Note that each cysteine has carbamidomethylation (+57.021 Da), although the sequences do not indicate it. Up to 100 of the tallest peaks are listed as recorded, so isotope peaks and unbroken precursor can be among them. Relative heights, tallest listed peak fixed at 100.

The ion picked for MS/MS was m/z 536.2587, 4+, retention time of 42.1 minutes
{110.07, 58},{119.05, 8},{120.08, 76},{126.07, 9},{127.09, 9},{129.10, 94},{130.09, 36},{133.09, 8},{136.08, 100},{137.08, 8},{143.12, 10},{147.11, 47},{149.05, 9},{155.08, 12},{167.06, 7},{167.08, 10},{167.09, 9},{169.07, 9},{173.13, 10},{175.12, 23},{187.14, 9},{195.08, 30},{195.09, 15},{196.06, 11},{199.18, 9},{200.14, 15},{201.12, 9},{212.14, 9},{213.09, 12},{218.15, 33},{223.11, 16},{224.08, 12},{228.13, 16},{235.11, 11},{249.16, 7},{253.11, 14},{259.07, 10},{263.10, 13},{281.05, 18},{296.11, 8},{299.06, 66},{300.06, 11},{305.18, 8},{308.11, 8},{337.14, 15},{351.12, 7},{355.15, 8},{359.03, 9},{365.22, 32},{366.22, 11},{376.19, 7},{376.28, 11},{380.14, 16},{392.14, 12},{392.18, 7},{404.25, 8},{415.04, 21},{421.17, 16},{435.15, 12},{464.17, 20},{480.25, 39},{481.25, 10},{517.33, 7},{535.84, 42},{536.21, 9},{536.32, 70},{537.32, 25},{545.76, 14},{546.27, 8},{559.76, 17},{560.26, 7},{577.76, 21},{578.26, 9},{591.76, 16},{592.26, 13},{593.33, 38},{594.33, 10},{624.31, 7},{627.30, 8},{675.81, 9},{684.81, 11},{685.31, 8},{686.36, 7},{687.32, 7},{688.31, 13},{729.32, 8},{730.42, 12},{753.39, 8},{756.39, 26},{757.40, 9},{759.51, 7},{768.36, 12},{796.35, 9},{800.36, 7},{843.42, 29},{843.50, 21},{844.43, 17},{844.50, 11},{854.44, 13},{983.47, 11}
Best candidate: EM(+15.99)KPGFYHGHVSYLDFAK
Confidence: 90%
Other candidates: -
Mods: oxidation on M2
Formula: C100H140N24O27S
Theoretical neutral mass: 2141.0040 Da
Error: +0.8 ppm
Bonds covered: 7 of 17
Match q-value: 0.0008
Measured neutral mass: 2141.006 Da
Stretches of unproven order: E1-V11
Peaks accounted for: imm(Y) at 136.08, y1-H2O at 129.10, imm(F) at 120.08, imm(H) at 110.07, y1 at 147.11, y4 at 480.25, y5 at 593.33, y1-NH3 at 130.09, y2 at 218.15, y3 at 365.22, y7 at 843.42, y6 at 756.39, y7+i at 844.43, b10-H2O^2 at 591.76, y2-H2O at 200.14, b6-H2O at 688.31, b10-H2O^2+i at 592.26, b2-CH4SO at 213.09, y3+i at 366.22, b12-H2O^2 at 684.81, y5+i at 594.33, y4+i at 481.25, b2-H2O at 259.07, y2-NH3 at 201.12, y6+i at 757.40, imm(Y)+i at 137.08, b12-H2O^2+i at 685.31, internal YLD at 392.18, internal LDF at 376.19

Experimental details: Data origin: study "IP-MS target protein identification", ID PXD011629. Monoclonal antibodies were used to immunoprecipitate their target proteins from cell culture extracts, maize or zebrafish tissue lysates. The specific bands, identified by comparison with a negative antibody control on SDS-PAGE and Western blot, were excised and analysed by LC-MS/MS to identify the antigen. The sample: material: SDS-PAGE gel band of immunoprecipitate; treatment: immunoprecipitation with monoclonal antibody; extract: antibody pull-down, in-gel digest. The proteins were cleaved with trypsin. Which fragmentation method? HCD.